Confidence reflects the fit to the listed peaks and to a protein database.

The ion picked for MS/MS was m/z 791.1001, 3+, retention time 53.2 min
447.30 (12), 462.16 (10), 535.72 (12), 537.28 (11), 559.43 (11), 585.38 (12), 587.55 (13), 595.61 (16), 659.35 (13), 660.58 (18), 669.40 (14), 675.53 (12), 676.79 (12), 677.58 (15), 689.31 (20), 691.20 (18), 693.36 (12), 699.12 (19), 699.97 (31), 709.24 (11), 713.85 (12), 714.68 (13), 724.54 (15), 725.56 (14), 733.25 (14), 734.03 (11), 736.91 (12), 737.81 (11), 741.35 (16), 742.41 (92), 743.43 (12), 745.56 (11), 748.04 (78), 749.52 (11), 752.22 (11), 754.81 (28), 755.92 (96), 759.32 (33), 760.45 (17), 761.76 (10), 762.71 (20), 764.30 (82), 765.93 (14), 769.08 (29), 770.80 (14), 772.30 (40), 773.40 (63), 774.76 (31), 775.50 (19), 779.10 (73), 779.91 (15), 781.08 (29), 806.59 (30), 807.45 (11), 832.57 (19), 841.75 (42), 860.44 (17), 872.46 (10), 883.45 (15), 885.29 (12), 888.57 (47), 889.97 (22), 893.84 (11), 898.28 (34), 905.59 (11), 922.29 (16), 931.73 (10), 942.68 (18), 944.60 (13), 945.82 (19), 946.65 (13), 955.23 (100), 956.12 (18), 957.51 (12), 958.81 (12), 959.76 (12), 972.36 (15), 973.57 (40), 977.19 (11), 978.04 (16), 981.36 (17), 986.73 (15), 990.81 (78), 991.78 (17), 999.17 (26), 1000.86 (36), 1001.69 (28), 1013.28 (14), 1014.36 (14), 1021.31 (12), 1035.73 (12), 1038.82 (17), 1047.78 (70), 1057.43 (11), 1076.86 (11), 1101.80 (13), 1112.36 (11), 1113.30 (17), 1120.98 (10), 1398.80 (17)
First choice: RGVEFLTGLPVTNVEGN[Deamidated]VIDLK
How sure: probable
Alternatives: none in contention
Bond coverage: 9 of 21
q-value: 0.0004
From protein: NADH dehydrogenase-like protein YjlD (yjlD, P80861)
Location: 221-242
Stretches of unproven order: R1-G8, P10-V11, T12-V14, G16-N17, D20-L21
Fragment assignments:
585.38 b11^2
587.55 y5
699.97 y13^2
742.41 b14^2
759.32 y7
760.45 y7 M+1
860.44 b8
888.57 y8
942.68 b18^2
973.57 b9
999.17 b19^2
1047.78 b20-H2O^2
1113.30 b21^2
1398.80 y13

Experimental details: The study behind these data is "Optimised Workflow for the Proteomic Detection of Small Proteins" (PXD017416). The sample analysed here came from Bacillus subtilis subsp. subtilis str. 168. Recorded for this sample: strain: 168 trp+; material: cells (intracellular proteins); extract: Lys-C digest; method: LTQ Orbitrap Elite, CID. Fragmentation was done with CID. Expect fragment mass errors of up to 0.5 m/z.